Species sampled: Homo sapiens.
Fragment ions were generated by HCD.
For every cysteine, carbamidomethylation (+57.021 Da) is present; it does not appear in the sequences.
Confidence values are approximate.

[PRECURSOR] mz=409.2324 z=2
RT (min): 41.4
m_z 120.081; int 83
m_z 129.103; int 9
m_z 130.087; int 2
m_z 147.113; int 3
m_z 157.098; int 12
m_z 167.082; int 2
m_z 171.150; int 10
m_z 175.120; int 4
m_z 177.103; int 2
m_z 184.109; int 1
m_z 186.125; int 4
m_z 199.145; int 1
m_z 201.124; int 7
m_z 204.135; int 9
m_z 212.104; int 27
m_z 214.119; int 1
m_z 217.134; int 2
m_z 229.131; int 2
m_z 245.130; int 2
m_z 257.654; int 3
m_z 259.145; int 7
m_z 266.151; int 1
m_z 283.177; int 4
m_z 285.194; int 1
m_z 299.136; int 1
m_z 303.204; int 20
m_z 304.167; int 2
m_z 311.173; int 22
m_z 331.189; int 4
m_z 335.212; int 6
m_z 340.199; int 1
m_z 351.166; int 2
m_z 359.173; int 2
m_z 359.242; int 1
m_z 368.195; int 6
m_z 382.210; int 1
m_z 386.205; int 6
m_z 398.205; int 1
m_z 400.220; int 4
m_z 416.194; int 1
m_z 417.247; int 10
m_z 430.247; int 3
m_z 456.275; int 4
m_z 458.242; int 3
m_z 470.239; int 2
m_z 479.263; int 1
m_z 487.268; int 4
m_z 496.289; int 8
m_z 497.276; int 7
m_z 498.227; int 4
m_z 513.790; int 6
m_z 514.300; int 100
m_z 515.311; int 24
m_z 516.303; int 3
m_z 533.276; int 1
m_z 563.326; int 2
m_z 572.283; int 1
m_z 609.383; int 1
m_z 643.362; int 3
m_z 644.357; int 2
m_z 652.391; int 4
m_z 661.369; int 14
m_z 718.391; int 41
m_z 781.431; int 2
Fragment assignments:
imm. F 120.081
a2 129.103
y1-NH3 130.087
y1 147.113
b2 157.098
PN-CO internal 184.109
y2-H2O 186.125
y2 204.135
PN internal 212.104
NV internal 214.119
FP-CO internal 217.134
FP internal 245.130
y5++ 257.654
y3-H2O 285.194
y3 303.204
b3 304.167
PNV internal 311.173
y6++ 331.189
FPN internal 359.173
PNVG internal 368.195
GFPN internal 416.194
y4 417.247
FPNV internal 458.242
y5-NH3 497.276
y5 514.300
y6 661.369
y7 718.391
Matches:
1) VGFPNVGK: 0.99
Modifications: none
From protein: Guanine nucleotide-binding protein-like 1 (GNL1, P36915)
Measured neutral mass: 816.450 Da